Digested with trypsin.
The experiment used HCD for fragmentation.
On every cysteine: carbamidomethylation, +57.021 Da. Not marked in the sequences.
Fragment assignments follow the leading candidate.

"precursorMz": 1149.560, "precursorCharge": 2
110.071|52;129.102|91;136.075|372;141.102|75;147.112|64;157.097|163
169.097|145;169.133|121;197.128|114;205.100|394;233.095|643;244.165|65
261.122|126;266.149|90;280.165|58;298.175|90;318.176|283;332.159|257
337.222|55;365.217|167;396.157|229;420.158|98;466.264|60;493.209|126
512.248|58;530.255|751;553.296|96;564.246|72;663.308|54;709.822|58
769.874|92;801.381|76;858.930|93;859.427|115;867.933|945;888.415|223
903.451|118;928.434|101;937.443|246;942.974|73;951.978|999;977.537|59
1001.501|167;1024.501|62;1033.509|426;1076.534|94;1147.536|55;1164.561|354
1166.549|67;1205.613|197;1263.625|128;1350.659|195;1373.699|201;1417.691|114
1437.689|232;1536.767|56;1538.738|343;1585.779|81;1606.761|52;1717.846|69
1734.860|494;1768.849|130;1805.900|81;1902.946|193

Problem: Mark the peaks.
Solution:
mz,ion
147.11,y1
318.18,y3
530.26,y5
801.38,y7
888.42,y8
1001.50,y9
1164.56,y10
1263.63,y11
1350.66,y12
1437.69,y13
1538.74,y14
769.87,y14^2
1734.86,y16
867.93,y16^2
1805.90,y17
903.45,y17^2
1902.95,y18
951.98,y18^2
1033.51,y19^2
233.10,b2
396.16,b3
493.21,b4
564.25,b5
1768.85,b16
129.10,y1-H2O
512.25,y5-H2O
1147.54,y10-NH3
1717.85,y16-NH3
858.93,y16-H2O^2
859.43,y16-NH3^2
942.97,y18-H2O^2
1024.50,y19-H2O^2
205.10,a2
141.10,int PA-CO
169.10,int PA
169.13,int PV-CO
197.13,int PV
261.12,int YP
266.15,int PAP
280.17,int PVT-H2O
298.18,int PVT
332.16,int YPA
365.22,int PAPV
466.26,int PAPVT
553.30,int PAPVTS
136.08,imm. Y

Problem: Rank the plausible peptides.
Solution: TMYPAPVTSSVYLSRDPDGNK - very likely, 90%

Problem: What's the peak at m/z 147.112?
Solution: m/z 147.112: y1, the last residue (K), charge 1+.